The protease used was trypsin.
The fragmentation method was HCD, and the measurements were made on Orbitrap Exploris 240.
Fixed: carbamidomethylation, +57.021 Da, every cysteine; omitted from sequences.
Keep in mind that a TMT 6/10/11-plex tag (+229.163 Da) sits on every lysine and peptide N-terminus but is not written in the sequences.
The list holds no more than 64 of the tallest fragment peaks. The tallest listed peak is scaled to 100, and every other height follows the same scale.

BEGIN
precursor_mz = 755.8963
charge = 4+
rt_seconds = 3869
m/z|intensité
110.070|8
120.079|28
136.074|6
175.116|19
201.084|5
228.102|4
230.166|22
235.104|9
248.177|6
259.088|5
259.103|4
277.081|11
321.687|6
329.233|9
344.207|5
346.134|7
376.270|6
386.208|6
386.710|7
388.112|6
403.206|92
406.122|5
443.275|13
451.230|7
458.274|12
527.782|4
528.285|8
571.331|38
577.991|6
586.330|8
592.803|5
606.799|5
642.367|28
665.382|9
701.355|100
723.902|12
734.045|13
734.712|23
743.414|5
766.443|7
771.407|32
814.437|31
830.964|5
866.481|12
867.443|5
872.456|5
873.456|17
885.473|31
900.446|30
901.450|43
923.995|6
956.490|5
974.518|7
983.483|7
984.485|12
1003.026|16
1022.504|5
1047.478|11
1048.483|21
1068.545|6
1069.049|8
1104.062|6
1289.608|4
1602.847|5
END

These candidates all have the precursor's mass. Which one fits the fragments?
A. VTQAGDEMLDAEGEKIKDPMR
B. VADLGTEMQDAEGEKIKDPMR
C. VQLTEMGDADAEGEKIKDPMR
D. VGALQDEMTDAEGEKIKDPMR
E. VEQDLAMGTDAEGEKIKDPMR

Answer: E
Matched b and y ion counts: 10 for A, 10 for B, 10 for C, 11 for D and 19 for E.

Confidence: near certain, 99%
Labelled peaks: 175.116 (y1); 403.206 (y3); 766.443 (y9(2+)); 830.964 (y10(2+)); 866.481 (y11(2+)); 577.991 (y11(3+)); 923.995 (y12(2+)); 974.518 (y13(2+)); 1003.026 (y14(2+)); 1068.545 (y15(2+)); 1104.062 (y16(2+)); 329.233 (b1); 458.274 (b2); 586.330 (b3); 701.355 (b4); 814.437 (b5); 885.473 (b6); 1289.608 (b10); 873.456 (b18(3+)); 201.084 (AE internal); 230.166 (tag ion); 1069.049 (y15(2+)+i)